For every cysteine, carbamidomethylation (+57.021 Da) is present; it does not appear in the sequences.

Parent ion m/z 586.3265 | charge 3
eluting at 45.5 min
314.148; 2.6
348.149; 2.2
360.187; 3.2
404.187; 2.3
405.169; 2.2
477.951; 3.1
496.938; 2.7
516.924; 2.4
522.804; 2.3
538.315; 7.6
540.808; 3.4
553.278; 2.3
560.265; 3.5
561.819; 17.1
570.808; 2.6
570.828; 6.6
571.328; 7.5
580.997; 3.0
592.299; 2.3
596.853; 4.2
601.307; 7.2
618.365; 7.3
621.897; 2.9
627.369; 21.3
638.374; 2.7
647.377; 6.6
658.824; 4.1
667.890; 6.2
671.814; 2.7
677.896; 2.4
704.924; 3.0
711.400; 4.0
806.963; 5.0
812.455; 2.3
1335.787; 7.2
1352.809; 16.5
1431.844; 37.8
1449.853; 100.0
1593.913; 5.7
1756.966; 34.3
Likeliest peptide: GSYPVIGIRPTIDGRR
How sure: 90%
Formula: C77H129N25O22; Precursor error: -9.5 ppm; Intensity explained: 75%; Bond coverage: 5 of 15; Neutral mass: 1755.958 Da; Peptide ends: one end was not made by the enzyme
Identified fragments:
mz,ion
360.187,int(YPV)
405.169,b4+
561.819,y10-H2O++
570.828,y10++
571.328,y10++ 13C
618.365,y11-H2O++
627.369,y11++
667.890,y12-H2O++
806.963,y14++
1335.787,y12-NH3+
1352.809,y12+
1431.844,y13-H2O+
1449.853,y13+
1756.966,p+

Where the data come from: Cleaved with trypsin.